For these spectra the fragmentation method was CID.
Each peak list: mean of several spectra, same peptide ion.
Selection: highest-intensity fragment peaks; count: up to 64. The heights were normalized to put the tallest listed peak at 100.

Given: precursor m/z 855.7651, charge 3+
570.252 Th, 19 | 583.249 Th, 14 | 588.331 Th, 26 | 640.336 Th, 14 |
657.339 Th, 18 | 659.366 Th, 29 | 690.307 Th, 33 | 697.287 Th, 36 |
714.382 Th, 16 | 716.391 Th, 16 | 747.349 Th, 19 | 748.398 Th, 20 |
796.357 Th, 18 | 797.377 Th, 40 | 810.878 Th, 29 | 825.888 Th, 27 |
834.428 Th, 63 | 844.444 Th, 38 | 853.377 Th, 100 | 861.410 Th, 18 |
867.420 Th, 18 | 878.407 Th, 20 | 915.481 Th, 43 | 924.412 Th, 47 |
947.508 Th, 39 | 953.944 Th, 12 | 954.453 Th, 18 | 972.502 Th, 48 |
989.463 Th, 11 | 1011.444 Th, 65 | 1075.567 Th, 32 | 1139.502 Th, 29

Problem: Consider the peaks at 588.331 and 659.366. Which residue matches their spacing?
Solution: Difference 71.035, in line with alanine (A) (residue mass 71.037).

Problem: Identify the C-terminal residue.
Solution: K (lysine).

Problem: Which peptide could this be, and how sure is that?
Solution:
  VVLFEAGQAGPPFLQSAGVNC[+57.0215]EFK: high

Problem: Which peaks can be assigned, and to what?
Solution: y4 (583.25), y5 (697.29), y6 (796.36), y7 (853.38), y8 (924.41), y9 (1011.44), y10 (1139.50), y10++ (570.25), y14++ (797.38), y15++ (825.89), y16++ (861.41), y18++ (953.94), y19++ (989.46), b5 (588.33), b6 (659.37), b7 (716.39), b8 (844.44), b9 (915.48), b10 (972.50), y18++ 13C (954.45)

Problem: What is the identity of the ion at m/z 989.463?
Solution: m/z 989.463 corresponds to y19++, i.e. the last 19 residues (AGQAGPPFLQSAGVNCEFK), charge 2+.

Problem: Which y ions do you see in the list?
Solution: y4, y5, y6, y7, y8, y9, y10, y14, y15, y16, y18 and y19.